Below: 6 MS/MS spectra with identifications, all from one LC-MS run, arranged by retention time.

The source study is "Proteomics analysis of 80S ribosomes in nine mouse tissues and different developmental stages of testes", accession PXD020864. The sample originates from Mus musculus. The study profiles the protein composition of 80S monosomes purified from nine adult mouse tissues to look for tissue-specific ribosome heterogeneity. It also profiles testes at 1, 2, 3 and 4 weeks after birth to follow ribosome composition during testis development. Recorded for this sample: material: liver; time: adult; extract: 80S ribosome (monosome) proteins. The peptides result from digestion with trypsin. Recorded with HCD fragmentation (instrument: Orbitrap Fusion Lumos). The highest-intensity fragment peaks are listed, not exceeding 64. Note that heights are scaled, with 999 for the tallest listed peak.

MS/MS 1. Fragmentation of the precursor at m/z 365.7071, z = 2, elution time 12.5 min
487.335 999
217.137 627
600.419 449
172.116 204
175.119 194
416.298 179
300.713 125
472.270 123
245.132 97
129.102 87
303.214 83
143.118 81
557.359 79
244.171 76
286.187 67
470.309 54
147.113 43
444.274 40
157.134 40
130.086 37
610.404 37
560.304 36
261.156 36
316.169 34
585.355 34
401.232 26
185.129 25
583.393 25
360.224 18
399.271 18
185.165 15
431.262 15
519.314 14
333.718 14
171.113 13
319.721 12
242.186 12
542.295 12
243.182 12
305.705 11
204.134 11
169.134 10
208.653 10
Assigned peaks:
y1	147.113
y2	204.134
y3	261.156
y4	360.224
y5	431.262
y6	560.304
b2	171.113
y1-H2O	129.102
y1-NH3	130.086
y6-H2O	542.295
a2	143.118
Candidate: GIEAVGGK [probable]
Calculated mass: 729.4021 Da; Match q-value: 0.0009; Protein match: Cytochrome b-c1 complex subunit 2, mitochondrial (Uqcrc2, Q9DB77)

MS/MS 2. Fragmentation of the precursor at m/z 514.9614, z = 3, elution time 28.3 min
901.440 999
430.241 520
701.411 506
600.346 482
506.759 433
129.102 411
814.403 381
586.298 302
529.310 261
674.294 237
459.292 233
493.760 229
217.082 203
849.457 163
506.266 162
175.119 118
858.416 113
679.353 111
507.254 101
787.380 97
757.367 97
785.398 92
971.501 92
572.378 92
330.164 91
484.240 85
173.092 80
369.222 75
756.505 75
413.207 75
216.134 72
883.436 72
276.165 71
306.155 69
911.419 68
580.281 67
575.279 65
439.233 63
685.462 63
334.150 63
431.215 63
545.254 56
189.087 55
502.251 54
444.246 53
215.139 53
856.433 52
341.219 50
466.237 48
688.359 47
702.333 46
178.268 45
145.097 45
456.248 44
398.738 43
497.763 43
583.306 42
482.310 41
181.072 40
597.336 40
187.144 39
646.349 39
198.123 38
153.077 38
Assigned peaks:
y4	459.292
y5	572.378
y6	685.462
y7	756.505
b4	545.254
b5	674.294
b6	787.380
b7	858.416
b8	971.501
y1-H2O	129.102
Candidate: RVC[Carbamidomethyl]EEIAIIPSKK [probable]
Calculated mass: 1541.8599 Da; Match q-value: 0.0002; Protein match: Small ribosomal subunit protein eS17 (Rps17, P63276)
Apparently also in the isolation window: TDLTAVPASR (2+, m/z 515.78): y1 175.119, b2 217.082, b3 330.164, y4 430.241, b4 431.215, b5 502.251, y5 529.310, y6 600.346

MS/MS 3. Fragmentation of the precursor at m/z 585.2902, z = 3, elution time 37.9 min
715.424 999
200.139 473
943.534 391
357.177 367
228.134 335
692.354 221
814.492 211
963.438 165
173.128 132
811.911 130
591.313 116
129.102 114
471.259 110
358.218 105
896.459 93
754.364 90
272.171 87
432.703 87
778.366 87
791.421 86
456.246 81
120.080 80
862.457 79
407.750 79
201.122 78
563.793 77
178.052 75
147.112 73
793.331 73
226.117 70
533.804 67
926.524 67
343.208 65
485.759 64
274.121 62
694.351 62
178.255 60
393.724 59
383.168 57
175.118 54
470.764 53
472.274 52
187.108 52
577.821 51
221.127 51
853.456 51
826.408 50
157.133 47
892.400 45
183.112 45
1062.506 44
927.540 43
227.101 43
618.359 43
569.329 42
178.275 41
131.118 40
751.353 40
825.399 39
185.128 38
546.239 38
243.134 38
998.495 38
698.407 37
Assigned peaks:
y1	147.112
y6	591.313
y7	692.354
y8	791.421
y9	862.457
y15++	811.911
b6	793.331
b7	892.400
b8	963.438
b9	1062.506
y1-H2O	129.102
y2-H2O	200.139
y2-NH3	201.122
y10-H2O	943.534
imm F	120.080
Candidate: MDENRFVAVTSTNAAK [probable]
Calculated mass: 1752.8465 Da; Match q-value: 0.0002; Protein match: Dihydropyrimidinase (Dpys, Q9EQF5)
Apparently also in the isolation window: NIEVPFKPAR (2+, m/z 585.83): y1 175.118, b2 228.134, y3 343.208, b3 357.177, b4 456.246, y6 715.424, y7 814.492

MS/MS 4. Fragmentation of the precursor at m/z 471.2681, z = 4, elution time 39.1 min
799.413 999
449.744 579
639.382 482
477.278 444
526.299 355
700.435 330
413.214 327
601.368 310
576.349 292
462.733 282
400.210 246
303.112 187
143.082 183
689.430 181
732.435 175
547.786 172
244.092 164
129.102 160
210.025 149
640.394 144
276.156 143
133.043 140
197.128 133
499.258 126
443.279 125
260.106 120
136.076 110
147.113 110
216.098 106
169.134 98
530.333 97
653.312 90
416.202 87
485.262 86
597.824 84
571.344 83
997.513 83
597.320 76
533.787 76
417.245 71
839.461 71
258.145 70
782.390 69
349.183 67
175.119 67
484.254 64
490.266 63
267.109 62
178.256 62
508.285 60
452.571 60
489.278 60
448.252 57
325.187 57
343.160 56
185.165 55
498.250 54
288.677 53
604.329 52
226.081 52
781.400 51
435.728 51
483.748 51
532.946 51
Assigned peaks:
y1	147.113
y4	477.278
y5	576.349
y5++	288.677
y6	689.430
y8++	443.279
b9	997.513
b9++	499.258
b10++	547.786
b11++	597.320
y1-H2O	129.102
b11++ 13C	597.824
Candidate: AGHFDKEIVPVLVSSRK [probable]
Calculated mass: 1881.0472 Da; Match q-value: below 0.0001

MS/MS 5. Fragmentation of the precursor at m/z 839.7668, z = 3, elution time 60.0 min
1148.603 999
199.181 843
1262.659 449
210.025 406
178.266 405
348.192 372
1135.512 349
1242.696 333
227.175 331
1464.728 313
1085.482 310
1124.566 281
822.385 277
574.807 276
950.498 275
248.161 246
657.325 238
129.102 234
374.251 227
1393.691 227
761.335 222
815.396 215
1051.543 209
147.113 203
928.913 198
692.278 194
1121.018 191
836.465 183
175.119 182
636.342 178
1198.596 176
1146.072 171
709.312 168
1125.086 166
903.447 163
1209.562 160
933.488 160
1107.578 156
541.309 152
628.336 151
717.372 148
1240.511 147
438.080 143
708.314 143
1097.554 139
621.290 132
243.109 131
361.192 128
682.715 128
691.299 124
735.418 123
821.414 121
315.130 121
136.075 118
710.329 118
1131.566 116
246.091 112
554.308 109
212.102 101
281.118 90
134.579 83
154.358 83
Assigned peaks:
y1	175.119
y3	374.251
y5	636.342
y6	735.418
y7	836.465
y8	950.498
y21++	1146.072
b2	227.175
b11++	541.309
y8-NH3	933.488
y12-NH3++	710.329
y19-NH3++	1051.543
a2	199.181
int. GDAA	315.130
int. TVF	348.192
Candidate: LIGDAAKNQVAM[Oxidation]NPQNTVFDAKR [probable]
Calculated mass: 2516.2806 Da; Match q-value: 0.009

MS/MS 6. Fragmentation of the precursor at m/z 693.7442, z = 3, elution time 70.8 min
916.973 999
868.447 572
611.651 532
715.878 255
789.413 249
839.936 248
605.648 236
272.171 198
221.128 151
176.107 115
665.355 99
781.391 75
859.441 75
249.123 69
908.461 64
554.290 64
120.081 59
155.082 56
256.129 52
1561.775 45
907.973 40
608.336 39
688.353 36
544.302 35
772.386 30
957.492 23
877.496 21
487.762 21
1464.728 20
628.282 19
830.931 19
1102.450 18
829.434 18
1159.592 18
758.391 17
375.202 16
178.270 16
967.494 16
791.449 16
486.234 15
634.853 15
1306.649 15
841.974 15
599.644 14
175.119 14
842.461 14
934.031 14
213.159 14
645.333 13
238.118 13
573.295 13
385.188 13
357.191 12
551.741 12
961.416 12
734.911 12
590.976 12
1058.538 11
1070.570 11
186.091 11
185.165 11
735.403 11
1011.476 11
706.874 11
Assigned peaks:
y1	175.119
y8	957.492
y9	1058.538
y11++	634.853
y13++	734.911
y14++	791.449
y15++	841.974
y16++	877.496
y17++	934.031
b2	213.159
y7-H2O	842.461
a2	185.165
Candidate: VLLATLSIPITPERTDIAR [probable]
Calculated mass: 2078.2099 Da; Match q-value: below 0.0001; Protein match: Eukaryotic translation initiation factor 3 subunit A (Eif3a, P23116)